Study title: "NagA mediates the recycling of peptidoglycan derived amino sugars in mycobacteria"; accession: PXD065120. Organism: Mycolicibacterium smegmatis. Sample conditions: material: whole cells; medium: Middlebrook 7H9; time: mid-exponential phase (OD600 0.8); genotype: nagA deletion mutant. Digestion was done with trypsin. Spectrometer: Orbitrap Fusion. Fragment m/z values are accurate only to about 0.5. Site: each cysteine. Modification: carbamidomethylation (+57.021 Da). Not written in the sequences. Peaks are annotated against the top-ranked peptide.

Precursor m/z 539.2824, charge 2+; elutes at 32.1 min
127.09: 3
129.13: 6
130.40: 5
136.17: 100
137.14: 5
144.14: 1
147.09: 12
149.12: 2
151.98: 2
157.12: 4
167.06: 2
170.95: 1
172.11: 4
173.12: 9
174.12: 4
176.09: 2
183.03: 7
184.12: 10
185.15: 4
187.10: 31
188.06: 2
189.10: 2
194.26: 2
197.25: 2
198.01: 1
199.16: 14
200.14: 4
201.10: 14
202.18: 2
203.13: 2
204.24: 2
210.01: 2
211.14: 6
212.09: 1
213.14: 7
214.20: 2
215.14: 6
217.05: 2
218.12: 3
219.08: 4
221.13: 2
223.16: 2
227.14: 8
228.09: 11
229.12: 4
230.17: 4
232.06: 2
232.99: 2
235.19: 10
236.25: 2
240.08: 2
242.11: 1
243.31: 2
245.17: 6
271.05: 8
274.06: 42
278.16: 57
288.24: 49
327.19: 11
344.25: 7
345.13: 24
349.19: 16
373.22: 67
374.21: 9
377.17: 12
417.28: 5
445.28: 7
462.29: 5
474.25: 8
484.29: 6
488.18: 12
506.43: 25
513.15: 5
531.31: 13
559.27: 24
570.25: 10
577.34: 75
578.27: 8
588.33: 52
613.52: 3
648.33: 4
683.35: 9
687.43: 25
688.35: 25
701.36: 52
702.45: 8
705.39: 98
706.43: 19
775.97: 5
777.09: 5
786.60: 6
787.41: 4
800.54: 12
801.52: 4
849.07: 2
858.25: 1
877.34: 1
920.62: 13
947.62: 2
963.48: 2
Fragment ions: 147.09 [y1] | 373.22 [y3] | 474.25 [y4] | 531.31 [y5] | 588.33 [y6] | 701.36 [y7] | 800.54 [y8] | 278.16 [b3] | 377.17 [b4] | 705.39 [b8] | 129.13 [y1-H2O] | 570.25 [y6-H2O] | 683.35 [y7-H2O] | 687.43 [b8-H2O] | 349.19 [a4] | 462.29 [a5] | 136.17 [imm. Y] | 374.21 [y3+i] | 702.45 [y7+i] | 706.43 [b8+i] | 801.52 [y8+i]
Proposed peptide: GGYVLGGTPEK (prob. 99%)
Chemical formula: C48H76N12O16
Intensity explained: 49%
Cleavages seen: 7 of 10
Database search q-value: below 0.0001
From protein: Transketolase (tkt, A0QWY0)
Protein positions: 569-579
Neutral mass: 1076.550 Da
Order not fixed by the main ion series: G1-Y3, P9-E10